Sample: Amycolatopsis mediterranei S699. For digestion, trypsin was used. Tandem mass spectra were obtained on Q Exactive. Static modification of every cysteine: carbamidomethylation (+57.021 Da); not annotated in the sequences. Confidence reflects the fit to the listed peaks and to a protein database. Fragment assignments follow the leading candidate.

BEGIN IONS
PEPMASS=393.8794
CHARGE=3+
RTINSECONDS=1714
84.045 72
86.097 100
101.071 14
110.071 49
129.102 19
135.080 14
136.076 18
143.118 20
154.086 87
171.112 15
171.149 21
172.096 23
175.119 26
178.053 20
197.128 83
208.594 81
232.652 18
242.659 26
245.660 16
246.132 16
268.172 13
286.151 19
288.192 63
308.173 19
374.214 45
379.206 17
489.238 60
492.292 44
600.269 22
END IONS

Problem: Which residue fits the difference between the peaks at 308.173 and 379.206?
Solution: The gap equals 71.033 and corresponds to alanine (A), which has a residue mass of 71.037.

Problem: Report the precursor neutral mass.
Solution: The m/z less the proton mass (1.00728), all multiplied by 3, is 1178.616 Da.

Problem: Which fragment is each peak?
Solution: y1 = 175.12, y3 = 374.21, y4 = 489.24, b2 = 171.11, b3 = 308.17, b4 = 379.21, b5 = 492.29, y2-17 = 286.15, y5-17 = 600.27, a2 = 143.12, Q-17 immonium = 84.05, L/I immonium = 86.10, Q immonium = 101.07, H immonium = 110.07

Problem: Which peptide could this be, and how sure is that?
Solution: GLHALAQDAQR, 0.99

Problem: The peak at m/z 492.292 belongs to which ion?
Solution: m/z 492.292 = b5; the first 5 residues (GLHAL), charge 1+.

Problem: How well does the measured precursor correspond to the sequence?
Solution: The calculated m/z equals 393.8791; accordingly, the error equals +0.6 ppm.

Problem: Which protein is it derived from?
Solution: Chromosome segregation ATPase (RAM_14190, A0A9R0NVD5), residues 440 to 450.